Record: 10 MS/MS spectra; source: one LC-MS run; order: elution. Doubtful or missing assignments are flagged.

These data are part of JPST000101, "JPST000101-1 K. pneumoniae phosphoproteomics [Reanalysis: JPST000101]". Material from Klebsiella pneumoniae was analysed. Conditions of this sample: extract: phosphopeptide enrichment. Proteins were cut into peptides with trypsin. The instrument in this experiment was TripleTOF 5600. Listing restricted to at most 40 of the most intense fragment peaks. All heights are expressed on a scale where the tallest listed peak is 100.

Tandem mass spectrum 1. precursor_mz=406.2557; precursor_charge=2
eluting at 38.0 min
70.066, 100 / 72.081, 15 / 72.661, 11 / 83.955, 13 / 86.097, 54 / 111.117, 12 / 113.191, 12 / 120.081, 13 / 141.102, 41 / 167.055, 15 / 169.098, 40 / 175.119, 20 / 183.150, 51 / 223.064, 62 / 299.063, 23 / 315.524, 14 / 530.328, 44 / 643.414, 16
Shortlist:
- APLAAAIGK 0.90
Peak identities: imm P 70.066 | imm L/I 86.097 | a2 141.102 | b2 169.098 | y6 530.328 | y7 643.414

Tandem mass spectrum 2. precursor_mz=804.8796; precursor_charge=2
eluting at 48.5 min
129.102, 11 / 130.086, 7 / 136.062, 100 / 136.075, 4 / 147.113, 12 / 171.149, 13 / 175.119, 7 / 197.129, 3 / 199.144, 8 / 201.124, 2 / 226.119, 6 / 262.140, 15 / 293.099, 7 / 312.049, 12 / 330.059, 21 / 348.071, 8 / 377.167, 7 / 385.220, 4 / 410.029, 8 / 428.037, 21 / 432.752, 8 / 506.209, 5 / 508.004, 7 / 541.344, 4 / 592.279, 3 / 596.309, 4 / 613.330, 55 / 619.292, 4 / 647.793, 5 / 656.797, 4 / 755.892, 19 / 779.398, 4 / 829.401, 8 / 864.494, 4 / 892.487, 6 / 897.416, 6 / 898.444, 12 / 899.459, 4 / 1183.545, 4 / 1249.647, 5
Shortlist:
- RVEIDPS(+79.97)LLEDDK 0.99
Peak identities: y1-H2O 129.102 | y1-NH3 130.086 | y1 147.113 | y2 262.140 | y3 377.167 | b3 385.220 | y4 506.209 | b5-NH3 596.309 | b5 613.330 | y5 619.292 | precursor-H3PO4 2+ 755.892 | b7-H3PO4 779.398 | b8-H3PO4 892.487 | y8-H3PO4 898.444 | b11-H3PO4 1249.647

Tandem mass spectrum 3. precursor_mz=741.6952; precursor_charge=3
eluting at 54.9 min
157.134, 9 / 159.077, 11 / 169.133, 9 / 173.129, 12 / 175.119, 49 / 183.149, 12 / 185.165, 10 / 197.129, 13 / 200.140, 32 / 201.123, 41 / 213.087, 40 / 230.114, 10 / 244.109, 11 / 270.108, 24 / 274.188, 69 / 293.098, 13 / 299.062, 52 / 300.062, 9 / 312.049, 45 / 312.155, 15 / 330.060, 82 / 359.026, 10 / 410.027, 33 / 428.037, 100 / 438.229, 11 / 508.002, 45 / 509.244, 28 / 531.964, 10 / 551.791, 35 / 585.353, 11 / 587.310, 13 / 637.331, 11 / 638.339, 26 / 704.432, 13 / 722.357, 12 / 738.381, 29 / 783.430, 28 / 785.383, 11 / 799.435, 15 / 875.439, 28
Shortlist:
- LGPDVTVIS(+79.97)ESGIHTYAEVR 0.45
- LGPDVTVISES(+79.97)GIHTYAEVR 0.40
- LGPDVT(+79.97)VISESGIHTYAEVR 0.05
The fragments leave the site open.
Peak identities, assuming the first: y1 175.119 | internal GPD 270.108 | y2 274.188 | internal PDV 312.155 | y5 637.331 | y6 738.381 | y7 875.439

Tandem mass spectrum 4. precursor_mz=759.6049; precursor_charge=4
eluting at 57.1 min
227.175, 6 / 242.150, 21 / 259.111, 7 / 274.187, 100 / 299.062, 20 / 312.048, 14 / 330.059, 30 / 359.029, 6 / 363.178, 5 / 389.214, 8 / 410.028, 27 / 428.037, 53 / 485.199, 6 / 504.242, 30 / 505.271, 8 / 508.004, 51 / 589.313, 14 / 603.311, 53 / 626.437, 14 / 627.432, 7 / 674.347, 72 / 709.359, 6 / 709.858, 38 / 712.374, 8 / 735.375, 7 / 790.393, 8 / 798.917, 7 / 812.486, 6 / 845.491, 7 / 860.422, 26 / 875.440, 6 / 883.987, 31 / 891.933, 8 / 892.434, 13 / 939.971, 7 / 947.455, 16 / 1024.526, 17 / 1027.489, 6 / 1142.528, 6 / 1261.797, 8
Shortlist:
- LS(+79.97)PHIPAWAAETITTSWQC(+57.02)MREDVR 0.90
Peak identities: y2 274.187 | b6 2+ 363.178 | y3 389.214 | y5 674.347 | y14 2+ 891.933 | y14 2+ iso1 892.434 | y15-H2O 2+ 947.455 | y17 2+ 1027.489

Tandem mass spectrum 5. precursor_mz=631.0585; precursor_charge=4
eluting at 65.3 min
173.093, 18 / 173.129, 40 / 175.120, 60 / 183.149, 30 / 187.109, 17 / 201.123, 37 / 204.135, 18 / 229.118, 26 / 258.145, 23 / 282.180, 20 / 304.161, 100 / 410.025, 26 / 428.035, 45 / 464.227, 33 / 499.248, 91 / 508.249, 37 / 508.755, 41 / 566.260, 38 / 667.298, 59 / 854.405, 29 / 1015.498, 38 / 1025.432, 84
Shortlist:
- SHRDTLFSAPIASLGDWTFDER 0.90
Peak identities: internal SL-CO 173.129 | y1 175.120 | internal SL 201.123 | internal SLG 258.145 | internal API 282.180 | y2 304.161 | b8-NH3 2+ 464.227 | b9-H2O 2+ 499.248 | b9 2+ 508.249 | b9 2+ iso1 508.755 | y4 566.260 | y5 667.298 | b9 1015.498 | y8 1025.432

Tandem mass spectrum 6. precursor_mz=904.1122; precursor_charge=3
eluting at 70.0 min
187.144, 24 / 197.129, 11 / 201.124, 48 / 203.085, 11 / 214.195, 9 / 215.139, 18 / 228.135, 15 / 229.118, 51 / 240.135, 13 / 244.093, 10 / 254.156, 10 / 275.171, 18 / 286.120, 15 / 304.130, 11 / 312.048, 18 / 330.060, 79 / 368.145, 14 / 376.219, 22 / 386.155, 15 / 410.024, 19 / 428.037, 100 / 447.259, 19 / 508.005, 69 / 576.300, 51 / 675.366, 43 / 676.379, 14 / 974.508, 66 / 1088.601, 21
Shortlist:
- AMTLFWQHGYEATSLADLVEATGAK 0.90
Peak identities: y2-NH3 201.124 | b2 203.085 | y3 275.171 | b3-H2O 286.120 | b3 304.130 | y4 376.219 | y5 447.259 | y6 576.300 | y7 675.366 | y10 974.508

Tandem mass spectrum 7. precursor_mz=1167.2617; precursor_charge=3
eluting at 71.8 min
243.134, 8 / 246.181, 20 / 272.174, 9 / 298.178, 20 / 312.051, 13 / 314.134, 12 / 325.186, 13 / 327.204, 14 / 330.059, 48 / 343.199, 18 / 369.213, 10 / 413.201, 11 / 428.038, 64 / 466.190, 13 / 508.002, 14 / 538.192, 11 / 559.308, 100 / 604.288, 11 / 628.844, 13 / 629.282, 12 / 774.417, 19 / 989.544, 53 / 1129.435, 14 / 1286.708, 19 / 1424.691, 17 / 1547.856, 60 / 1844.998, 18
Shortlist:
- TQLPSGSELSLY(+79.97)DIAPVTPGVAVDLSHIPTDVK 0.20
- TQLPSGSELS(+79.97)LYDIAPVTPGVAVDLSHIPTDVK 0.10
- TQLPSGS(+79.97)ELSLYDIAPVTPGVAVDLSHIPTDVK 0.10
- TQLPS(+79.97)GSELSLYDIAPVTPGVAVDLSHIPTDVK 0.05
The fragments leave the site open.
Peak identities, assuming the first: y2 246.181 | internal LPS 298.178 | internal PTD 314.134 | b3-H2O 325.186 | internal GVAV 327.204 | b3 343.199 | internal APVT 369.213 | internal PTDV 413.201 | y5 559.308 | y15 2+ 774.417 | y15 1547.856 | y18 1844.998

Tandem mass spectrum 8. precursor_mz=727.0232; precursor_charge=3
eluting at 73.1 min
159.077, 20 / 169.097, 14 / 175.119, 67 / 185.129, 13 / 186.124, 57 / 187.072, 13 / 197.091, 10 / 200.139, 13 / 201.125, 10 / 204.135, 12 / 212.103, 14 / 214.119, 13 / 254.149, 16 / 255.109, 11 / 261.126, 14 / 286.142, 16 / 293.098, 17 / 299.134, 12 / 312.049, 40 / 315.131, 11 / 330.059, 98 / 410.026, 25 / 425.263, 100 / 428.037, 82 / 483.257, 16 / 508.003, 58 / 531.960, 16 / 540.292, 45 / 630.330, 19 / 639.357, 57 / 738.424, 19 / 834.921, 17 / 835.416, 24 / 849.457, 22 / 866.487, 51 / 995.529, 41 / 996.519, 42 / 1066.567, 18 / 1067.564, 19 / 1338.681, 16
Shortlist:
- TGLS(+79.97)AAFLGNTAEQVVDHLR 0.90
- T(+79.97)GLSAAFLGNTAEQVVDHLR 0.05
The fragments leave the site open.
Peak identities, assuming the first: b2 159.077 | y1 175.119 | b3-H2O 254.149 | y3 425.263 | b6-H3PO4 483.257 | y4 540.292 | b7-H3PO4 630.330 | y5 639.357 | y6 738.424 | y7-NH3 849.457 | y7 866.487 | y8 995.529 | y9 1066.567 | y9 iso1 1067.564 | y12 1338.681

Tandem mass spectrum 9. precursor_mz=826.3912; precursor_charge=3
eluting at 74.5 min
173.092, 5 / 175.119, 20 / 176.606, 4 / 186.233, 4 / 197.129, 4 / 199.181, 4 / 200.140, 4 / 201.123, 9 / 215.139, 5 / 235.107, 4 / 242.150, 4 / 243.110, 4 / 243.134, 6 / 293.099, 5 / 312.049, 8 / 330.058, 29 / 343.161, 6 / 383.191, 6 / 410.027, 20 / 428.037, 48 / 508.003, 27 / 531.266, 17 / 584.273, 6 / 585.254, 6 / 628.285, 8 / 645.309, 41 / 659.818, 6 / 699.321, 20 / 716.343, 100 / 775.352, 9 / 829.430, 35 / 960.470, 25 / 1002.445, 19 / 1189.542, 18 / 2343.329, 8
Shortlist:
- ATSSDLAEIESALNDMIANNQNR 0.90
Peak identities: b2 173.092 | y1 175.119 | internal EI-CO 215.139 | internal NQ 243.110 | internal EI 243.134 | internal LND 343.161 | y4 531.266 | y5 645.309 | y6-NH3 699.321 | y6 716.343 | b8 775.352 | y7 829.430 | y8 960.470 | y10 1189.542

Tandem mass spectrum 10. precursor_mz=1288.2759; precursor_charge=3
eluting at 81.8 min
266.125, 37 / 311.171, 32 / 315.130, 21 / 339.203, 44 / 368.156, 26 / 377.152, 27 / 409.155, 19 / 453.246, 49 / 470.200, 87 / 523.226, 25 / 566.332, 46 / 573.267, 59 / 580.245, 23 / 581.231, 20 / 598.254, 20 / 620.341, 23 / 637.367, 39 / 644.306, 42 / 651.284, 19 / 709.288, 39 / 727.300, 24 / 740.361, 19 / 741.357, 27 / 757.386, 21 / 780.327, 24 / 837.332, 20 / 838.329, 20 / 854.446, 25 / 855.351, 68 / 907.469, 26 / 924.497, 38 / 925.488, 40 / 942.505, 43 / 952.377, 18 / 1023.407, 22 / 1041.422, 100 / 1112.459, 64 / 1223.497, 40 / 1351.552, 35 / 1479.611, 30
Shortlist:
- GTFPQLNLAPVNFDALFMNYLQQQAGEGAEQHQDA 0.60
Peak identities: internal QH 266.125 | internal PVN 311.171 | y3-H2O 315.130 | internal PQL 339.203 | internal MNY 409.155 | internal PQLN 453.246 | y4 470.200 | internal EQHQ 523.226 | internal PQLNL 566.332 | internal PVNFD 573.267 | y5-H2O 580.245 | y5-NH3 581.231 | y5 598.254 | internal PQLNLA 637.367 | internal PVNFDA 644.306 | y6-H2O 709.288 | y6 727.300 | b7-NH3 741.357 | y7-H2O 780.327 | y8-NH3 838.329 | b8-NH3 854.446 | y8 855.351 | b9-H2O 924.497 | b9 942.505 | y10-H2O 1023.407 | y10 1041.422 | y11 1112.459 | y12-NH3 1223.497 | y13-NH3 1351.552 | y14-NH3 1479.611